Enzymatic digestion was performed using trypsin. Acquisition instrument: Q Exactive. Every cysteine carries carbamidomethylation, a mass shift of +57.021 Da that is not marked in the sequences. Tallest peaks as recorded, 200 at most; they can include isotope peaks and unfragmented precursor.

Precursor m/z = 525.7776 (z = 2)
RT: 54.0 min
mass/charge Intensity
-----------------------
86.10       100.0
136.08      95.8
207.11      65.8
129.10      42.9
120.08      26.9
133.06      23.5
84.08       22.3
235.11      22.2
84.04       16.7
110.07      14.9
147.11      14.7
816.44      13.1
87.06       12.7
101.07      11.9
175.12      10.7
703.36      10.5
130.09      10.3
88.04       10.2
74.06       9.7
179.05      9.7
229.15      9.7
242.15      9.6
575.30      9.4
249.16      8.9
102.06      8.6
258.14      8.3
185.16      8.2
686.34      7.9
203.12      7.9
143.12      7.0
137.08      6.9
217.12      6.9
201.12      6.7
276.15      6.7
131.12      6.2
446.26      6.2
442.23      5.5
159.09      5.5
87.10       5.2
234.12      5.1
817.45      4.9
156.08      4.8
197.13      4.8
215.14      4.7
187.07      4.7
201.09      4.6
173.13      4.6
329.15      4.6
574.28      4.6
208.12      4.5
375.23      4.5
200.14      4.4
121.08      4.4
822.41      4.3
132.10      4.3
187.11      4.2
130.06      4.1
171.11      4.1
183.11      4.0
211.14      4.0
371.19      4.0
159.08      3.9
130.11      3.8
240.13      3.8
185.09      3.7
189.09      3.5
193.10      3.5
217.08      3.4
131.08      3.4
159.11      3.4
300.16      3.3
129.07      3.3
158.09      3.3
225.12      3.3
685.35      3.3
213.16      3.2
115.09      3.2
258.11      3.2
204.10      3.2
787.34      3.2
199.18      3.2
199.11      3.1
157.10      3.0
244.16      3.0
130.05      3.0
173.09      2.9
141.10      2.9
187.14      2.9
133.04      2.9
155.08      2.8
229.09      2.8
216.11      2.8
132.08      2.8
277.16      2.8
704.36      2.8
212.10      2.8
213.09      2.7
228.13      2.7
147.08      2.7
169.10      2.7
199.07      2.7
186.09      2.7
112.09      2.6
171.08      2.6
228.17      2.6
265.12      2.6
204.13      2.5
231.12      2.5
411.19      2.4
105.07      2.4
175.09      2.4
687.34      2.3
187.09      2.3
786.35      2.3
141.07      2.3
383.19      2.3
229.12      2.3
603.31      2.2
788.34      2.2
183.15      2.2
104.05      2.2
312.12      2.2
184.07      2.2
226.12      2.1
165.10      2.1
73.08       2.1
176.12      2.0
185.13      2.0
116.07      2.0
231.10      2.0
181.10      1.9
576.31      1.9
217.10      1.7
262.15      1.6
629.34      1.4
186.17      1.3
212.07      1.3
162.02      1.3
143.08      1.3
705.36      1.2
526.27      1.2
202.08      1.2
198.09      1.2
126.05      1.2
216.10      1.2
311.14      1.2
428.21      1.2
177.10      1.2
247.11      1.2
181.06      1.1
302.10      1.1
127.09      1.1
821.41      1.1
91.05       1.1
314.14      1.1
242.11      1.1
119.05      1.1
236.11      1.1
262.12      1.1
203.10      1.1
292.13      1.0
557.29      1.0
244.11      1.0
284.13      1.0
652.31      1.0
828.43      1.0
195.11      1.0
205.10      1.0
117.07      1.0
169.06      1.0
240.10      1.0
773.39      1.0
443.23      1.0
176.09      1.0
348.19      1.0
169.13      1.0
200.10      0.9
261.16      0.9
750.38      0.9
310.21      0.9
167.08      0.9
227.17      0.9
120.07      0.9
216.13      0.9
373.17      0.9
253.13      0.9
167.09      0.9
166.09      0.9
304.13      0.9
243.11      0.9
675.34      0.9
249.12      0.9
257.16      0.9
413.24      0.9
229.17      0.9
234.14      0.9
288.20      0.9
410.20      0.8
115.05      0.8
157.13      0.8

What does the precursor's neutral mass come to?
1049.541 Da, the result of (m/z minus 1.00728) times 2.

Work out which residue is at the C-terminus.
K, lysine.

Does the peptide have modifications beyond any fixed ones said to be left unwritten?
No modification to report.

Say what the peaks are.
147.11 = y1, 276.15 = y2, 375.23 = y3, 446.26 = y4, 575.30 = y5, 703.36 = y6, 816.44 = y7, 235.11 = b2, 348.19 = b3, 129.10 = y1-H2O, 130.09 = y1-NH3, 258.14 = y2-H2O, 557.29 = y5-H2O, 685.35 = y6-H2O, 686.34 = y6-NH3, 217.10 = b2-H2O, 207.11 = a2, 143.12 = int AV-CO, 171.11 = int AV, 173.09 = int EA-CO, 201.09 = int EA, 201.12 = int VE-CO, 229.12 = int VE, 240.10 = int QE-H2O, 242.15 = int LQ, 249.16 = int YL-CO, 258.11 = int QE, 277.16 = int YL, 300.16 = int EAV, 311.14 = int QEA-H2O, 329.15 = int QEA, 371.19 = int LQE, 428.21 = int QEAV, 442.23 = int LQEA, 84.04 = immonium E-H2O, 84.08 = immonium K-NH3, 86.10 = immonium L/I, 101.07 = immonium Q, 102.06 = immonium E, 136.08 = immonium Y, 87.10 = immonium L/I M+1, 137.08 = immonium Y M+1, 208.12 = a2 M+1, 236.11 = b2 M+1, 443.23 = int LQEA M+1, 576.31 = y5 M+1, 687.34 = y6-NH3 M+1, 704.36 = y6 M+1, 705.36 = y6 M+2, 817.45 = y7 M+1

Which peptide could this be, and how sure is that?
AYLQEAVEK [99%]